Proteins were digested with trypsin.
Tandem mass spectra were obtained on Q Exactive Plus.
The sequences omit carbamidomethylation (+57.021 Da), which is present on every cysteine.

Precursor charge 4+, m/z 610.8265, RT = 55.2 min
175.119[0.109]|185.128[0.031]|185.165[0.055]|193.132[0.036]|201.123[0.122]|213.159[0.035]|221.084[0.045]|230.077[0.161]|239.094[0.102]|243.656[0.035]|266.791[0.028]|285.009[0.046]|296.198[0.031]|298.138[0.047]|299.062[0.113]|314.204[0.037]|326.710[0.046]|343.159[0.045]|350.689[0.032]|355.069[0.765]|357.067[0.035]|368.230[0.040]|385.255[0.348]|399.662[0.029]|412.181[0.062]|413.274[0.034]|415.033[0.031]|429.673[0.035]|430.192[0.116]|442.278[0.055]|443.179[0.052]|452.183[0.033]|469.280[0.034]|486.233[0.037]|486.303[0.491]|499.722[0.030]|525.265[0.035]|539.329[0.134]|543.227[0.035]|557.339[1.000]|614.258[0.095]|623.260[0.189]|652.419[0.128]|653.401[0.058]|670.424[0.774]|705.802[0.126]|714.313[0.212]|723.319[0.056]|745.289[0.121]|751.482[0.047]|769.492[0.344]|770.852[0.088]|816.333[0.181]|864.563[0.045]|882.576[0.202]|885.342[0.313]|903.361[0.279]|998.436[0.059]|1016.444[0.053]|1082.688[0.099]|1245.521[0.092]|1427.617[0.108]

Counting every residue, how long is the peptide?
Residue count: 23.

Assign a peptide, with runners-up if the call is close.
GYNHASDASLNDISILVLATPIR (high)

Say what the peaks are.
175.119 = y1 | 185.128 = internal LA | 185.165 = internal LV-CO | 193.132 = y3 2+ | 201.123 = internal SL | 213.159 = internal LV | 230.077 = internal ND | 243.656 = y4 2+ | 326.710 = y6-H2O 2+ | 343.159 = internal LND | 368.230 = y3-NH3 | 385.255 = y3 | 399.662 = b8-H2O 2+ | 413.274 = internal SILV | 430.192 = internal SLND | 443.179 = b9-H2O 2+ | 452.183 = b9 2+ | 469.280 = y4-NH3 | 486.303 = y4 | 499.722 = b10-H2O 2+ | 539.329 = y5-H2O | 543.227 = b5 | 557.339 = y5 | 614.258 = b12-H2O 2+ | 623.260 = b12 2+ | 652.419 = y6-H2O | 653.401 = y6-NH3 | 670.424 = y6 | 714.313 = b14-H2O 2+ | 723.319 = b14 2+ | 745.289 = b7 | 751.482 = y7-H2O | 769.492 = y7 | 770.852 = b15-H2O 2+ | 816.333 = b8 | 864.563 = y8-H2O | 882.576 = y8 | 885.342 = b9-H2O | 903.361 = b9 | 998.436 = b10-H2O | 1016.444 = b10 | 1082.688 = y10 | 1245.521 = b12 | 1427.617 = b14-H2O